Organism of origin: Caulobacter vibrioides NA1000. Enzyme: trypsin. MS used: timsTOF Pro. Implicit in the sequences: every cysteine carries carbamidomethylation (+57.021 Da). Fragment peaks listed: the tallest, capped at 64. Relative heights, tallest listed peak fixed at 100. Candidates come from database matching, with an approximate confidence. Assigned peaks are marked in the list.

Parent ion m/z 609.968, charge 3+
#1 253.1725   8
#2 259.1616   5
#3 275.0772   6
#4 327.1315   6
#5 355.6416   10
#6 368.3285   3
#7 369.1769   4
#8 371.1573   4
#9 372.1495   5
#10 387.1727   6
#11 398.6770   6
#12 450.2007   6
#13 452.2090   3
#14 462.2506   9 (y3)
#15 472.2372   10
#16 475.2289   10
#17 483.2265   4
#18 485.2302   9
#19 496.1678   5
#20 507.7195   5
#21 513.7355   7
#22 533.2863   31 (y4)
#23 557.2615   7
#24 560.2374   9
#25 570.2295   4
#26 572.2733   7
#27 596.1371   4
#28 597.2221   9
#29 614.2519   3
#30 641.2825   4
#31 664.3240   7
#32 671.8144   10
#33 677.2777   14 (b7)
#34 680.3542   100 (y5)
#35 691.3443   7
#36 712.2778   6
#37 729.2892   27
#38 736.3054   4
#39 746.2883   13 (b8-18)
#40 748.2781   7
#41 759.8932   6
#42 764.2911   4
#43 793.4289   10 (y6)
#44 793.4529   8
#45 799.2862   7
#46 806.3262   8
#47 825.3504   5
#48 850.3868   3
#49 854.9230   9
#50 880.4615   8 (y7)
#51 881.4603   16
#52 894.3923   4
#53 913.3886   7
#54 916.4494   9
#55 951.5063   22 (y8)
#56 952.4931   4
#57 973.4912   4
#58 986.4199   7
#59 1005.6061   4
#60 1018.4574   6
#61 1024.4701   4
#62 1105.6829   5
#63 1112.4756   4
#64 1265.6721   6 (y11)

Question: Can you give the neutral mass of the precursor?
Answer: It is 1826.882 Da, since (m/z − 1.00728) × 3 gives that value.

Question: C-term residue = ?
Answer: Arginine, symbol R.

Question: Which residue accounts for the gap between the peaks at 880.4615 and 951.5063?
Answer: The interval measures 71.0448 and matches alanine (A), residue mass 71.0371.

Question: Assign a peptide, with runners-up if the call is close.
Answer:
  GESTSTNSIASIFAWTR: 0.99